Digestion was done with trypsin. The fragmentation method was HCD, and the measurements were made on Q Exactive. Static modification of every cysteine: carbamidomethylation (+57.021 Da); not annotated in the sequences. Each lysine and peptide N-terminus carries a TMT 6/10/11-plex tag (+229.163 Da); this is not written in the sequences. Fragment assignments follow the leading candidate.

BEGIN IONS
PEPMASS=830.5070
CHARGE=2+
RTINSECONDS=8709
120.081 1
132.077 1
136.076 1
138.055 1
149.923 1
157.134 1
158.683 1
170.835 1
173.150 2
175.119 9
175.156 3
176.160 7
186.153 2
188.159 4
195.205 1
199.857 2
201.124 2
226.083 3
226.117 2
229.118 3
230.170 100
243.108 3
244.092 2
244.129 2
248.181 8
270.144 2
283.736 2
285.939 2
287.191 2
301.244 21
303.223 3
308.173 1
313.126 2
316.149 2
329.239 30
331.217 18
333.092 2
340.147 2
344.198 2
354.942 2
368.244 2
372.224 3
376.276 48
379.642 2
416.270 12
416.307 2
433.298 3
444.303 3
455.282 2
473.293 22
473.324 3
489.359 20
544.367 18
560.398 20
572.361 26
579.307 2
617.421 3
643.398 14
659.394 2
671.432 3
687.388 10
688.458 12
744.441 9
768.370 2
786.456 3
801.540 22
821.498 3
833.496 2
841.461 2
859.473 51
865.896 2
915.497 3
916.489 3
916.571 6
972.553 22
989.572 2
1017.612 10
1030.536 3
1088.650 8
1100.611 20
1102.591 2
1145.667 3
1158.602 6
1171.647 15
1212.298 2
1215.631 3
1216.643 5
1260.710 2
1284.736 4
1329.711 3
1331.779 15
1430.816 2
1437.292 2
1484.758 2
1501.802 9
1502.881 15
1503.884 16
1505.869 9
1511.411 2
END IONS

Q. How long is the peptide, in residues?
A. Residue count: 12.

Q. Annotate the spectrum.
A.
376.276  y1+
489.359  y2+
560.398  y3+
688.458  y4+
801.540  y5+
916.571  y6+
1017.612  y7+
1088.650  y8+
1331.779  y11+
329.239  b1+
416.270  b2+
473.293  b3+
572.361  b4+
643.398  b5+
744.441  b6+
859.473  b7+
972.553  b8+
1100.611  b9+
1171.647  b10+
1284.736  b11+
671.432  y4-NH3+
455.282  b3-H2O+
841.461  b7-H2O+
301.244  a1+
544.367  a4+
821.498  parent-H2O++
201.124  internal-DI-CO
226.117  internal-SGV-H2O
229.118  internal-DI
244.129  internal-SGV
230.170  cleaved tag

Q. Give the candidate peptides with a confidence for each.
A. VSGVATDIQALK
P(correct): 0.99

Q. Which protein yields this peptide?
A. Breakpoint cluster region protein (BCR, P11274), residues 1091 to 1102.

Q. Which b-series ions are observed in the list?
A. b1, b2, b3, b4, b5, b6, b7, b8, b9, b10 and b11.

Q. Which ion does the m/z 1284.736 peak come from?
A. Ion b11+ is the peak at m/z 1284.736: the first 11 residues (VSGVATDIQAL), charge 1+.